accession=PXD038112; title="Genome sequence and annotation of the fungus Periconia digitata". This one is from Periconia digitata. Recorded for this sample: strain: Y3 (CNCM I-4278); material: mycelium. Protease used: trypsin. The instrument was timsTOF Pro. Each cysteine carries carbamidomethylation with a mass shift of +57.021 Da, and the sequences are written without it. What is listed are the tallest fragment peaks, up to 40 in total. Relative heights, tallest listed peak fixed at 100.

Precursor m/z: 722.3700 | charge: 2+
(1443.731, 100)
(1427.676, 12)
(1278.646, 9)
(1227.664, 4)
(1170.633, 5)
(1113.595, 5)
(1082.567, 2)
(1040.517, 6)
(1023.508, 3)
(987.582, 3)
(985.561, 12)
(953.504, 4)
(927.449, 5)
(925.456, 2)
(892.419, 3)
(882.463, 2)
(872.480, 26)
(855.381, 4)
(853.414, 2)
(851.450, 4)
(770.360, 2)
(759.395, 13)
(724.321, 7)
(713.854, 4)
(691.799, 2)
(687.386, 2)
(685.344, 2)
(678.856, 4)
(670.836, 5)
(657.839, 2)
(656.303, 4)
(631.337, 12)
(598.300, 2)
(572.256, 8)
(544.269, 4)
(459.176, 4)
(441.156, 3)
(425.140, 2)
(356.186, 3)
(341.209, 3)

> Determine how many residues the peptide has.
Residues: 13.

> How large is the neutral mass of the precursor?
The m/z less the proton mass (1.00728), all multiplied by 2, is 1442.725 Da.

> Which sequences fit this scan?
SEGGQLLQNIEQK, 0.99

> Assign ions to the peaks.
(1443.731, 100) parent
(1427.676, 12) none
(1278.646, 9) none
(1227.664, 4) y11
(1170.633, 5) y10
(1113.595, 5) none
(1082.567, 2) none
(1040.517, 6) b10
(1023.508, 3) b10-NH3
(987.582, 3) none
(985.561, 12) y8
(953.504, 4) none
(927.449, 5) b9
(925.456, 2) none
(892.419, 3) none
(882.463, 2) none
(872.480, 26) y7
(855.381, 4) none
(853.414, 2) none
(851.450, 4) none
(770.360, 2) none
(759.395, 13) y6
(724.321, 7) none
(713.854, 4) parent-NH3²⁺
(691.799, 2) none
(687.386, 2) none
(685.344, 2) b7
(678.856, 4) y12²⁺
(670.836, 5) none
(657.839, 2) none
(656.303, 4) none
(631.337, 12) y5
(598.300, 2) none
(572.256, 8) b6
(544.269, 4) a6
(459.176, 4) b5
(441.156, 3) none
(425.140, 2) none
(356.186, 3) none
(341.209, 3) none

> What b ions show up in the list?
b5, b6, b7, b9 and b10.

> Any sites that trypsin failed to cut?
The peptide contains none.

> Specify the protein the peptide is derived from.
BRO domain-containing protein 1 (PDIGIT_LOCUS10286, A0A9W4XX71), residues 749 to 761.

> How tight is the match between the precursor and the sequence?
The m/z calculates to 722.3755, so the error is -7.7 ppm.